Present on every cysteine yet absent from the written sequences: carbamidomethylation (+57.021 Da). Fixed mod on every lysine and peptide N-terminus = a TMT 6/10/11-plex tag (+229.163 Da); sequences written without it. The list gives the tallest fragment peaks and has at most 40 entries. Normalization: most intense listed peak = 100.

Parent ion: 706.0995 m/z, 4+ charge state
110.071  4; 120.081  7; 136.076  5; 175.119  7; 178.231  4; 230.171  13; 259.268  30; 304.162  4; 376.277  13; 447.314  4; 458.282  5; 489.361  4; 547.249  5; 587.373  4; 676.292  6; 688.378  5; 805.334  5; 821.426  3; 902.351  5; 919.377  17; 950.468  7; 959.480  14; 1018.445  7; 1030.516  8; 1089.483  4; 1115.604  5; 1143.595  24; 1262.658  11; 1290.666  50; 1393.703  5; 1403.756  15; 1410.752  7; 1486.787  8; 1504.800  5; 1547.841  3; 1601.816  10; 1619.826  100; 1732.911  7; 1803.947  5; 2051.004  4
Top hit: ESNRQDALFITDLAVNEENEER
How sure: 0.99
Alternatives: none
Modified residues: only the fixed ones
Intensity explained: 74%
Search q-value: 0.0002
Protein match: Oligoribonuclease NrnB (nrnB, O31824)
Taxon: Bacillus subtilis
Explained peaks:
110.071  4 = ?; 120.081  7 = immonium F; 136.076  5 = ?; 175.119  7 = y1; 178.231  4 = ?; 230.171  13 = whole tag; 259.268  30 = ?; 304.162  4 = y2; 376.277  13 = ?; 447.314  4 = ?; 458.282  5 = ?; 489.361  4 = ?; 547.249  5 = y4; 587.373  4 = ?; 676.292  6 = y5; 688.378  5 = ?; 805.334  5 = y6; 821.426  3 = ?; 902.351  5 = y7-NH3; 919.377  17 = y7; 950.468  7 = ?; 959.480  14 = b6; 1018.445  7 = y8; 1030.516  8 = b7; 1089.483  4 = y9; 1115.604  5 = a8; 1143.595  24 = b8; 1262.658  11 = ?; 1290.666  50 = b9; 1393.703  5 = ?; 1403.756  15 = b10; 1410.752  7 = ?; 1486.787  8 = b11-H2O; 1504.800  5 = b11; 1547.841  3 = ?; 1601.816  10 = b12-H2O; 1619.826  100 = b12; 1732.911  7 = b13; 1803.947  5 = b14; 2051.004  4 = ?

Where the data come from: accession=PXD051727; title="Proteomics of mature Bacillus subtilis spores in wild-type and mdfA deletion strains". organism=Bacillus subtilis PY79. Sample details: strain: PY79; material: mature spores; extract: high pH reversed-phase peptide fraction; fraction: 1. Peptides were produced with trypsin as the protease. Instrument of acquisition: Orbitrap Fusion.